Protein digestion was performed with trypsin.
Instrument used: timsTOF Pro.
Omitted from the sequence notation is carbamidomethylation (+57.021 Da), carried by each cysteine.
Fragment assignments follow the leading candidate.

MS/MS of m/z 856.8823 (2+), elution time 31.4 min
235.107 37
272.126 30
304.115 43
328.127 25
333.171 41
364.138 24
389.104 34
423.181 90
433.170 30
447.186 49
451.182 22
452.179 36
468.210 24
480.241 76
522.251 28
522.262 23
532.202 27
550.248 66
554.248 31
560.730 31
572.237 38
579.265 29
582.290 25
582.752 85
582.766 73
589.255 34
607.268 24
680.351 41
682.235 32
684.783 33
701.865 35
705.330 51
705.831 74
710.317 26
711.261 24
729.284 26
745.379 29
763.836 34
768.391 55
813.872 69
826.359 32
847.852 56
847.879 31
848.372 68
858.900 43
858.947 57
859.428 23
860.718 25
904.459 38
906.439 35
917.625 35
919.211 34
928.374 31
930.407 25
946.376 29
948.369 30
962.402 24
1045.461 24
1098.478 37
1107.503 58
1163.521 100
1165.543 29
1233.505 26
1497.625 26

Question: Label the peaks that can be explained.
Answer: b(3) (304.115) | y(3) (333.171) | a(4) (423.181) | b(4)-H2O (433.170) | b(4) (451.182) | y(4) (480.241) | a(5) (522.251) | b(5) (550.248) | b(11)++ (560.730) | b(6)-H2O (589.255) | b(6) (607.268) | y(6) (680.351) | y(13)++ (705.330) | y(13)++ M+1 (705.831) | prec-H2O++ (847.879) | prec-NH3++ (848.372) | y(8) (904.459) | b(9)-H2O (928.374) | b(9) (946.376) | y(11) (1163.521) | b(12) (1233.505)

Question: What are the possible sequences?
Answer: {"STDFVGDSHSSIFDAK": "high"}

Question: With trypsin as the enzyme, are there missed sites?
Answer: No.